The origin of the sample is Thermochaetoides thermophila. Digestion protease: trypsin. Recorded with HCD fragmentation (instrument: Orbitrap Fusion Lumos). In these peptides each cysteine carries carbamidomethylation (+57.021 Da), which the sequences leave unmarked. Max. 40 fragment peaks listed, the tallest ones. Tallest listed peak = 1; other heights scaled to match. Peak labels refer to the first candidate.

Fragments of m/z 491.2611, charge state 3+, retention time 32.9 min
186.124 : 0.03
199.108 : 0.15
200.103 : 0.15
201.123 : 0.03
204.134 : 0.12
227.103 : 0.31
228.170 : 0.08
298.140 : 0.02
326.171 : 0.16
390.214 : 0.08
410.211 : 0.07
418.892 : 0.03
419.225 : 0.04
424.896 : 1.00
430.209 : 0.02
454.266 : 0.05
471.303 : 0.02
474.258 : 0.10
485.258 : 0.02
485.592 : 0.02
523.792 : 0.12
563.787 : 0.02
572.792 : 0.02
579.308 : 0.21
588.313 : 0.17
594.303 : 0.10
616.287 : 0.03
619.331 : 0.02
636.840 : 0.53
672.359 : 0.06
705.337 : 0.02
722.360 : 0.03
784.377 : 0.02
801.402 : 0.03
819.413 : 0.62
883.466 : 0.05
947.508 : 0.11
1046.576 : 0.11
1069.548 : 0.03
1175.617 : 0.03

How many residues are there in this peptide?
A total of 14 residues.

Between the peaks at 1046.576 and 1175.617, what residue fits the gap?
Gap: 129.041 | Match: glutamate (E) | Residue mass: 129.043

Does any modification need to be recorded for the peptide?
None to report.

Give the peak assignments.
204.134 = y2 +GK, 390.214 = y3 +W, 594.303 = y5 +GF, 722.360 = y6 +Q, 819.413 = y7 +P, 410.211 = y7^2, 947.508 = y8 +K, 474.258 = y8^2, 1046.576 = y9 +V, 523.792 = y9^2, 1175.617 = y10 +E, 588.313 = y10^2, 636.840 = y11^2 +P, 424.896 = y11^3, 672.359 = y12^2 +A, 200.103 = b3 +GAA, 186.124 = y2-H2O, 705.337 = y6-NH3, 579.308 = y10-H2O^2, 485.258 = precursor-H2O^3, 199.108 = int. PE-CO, 227.103 = int. PE, 228.170 = int. VK, 298.140 = int. APE, 326.171 = int. PEV, 430.209 = int. PQGF, 454.266 = int. PEVK, 616.287 = int. PQGFW, 485.592 = precursor-H2O^3 13C

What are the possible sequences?
1. GAAPEVKPQGFWGK (99%)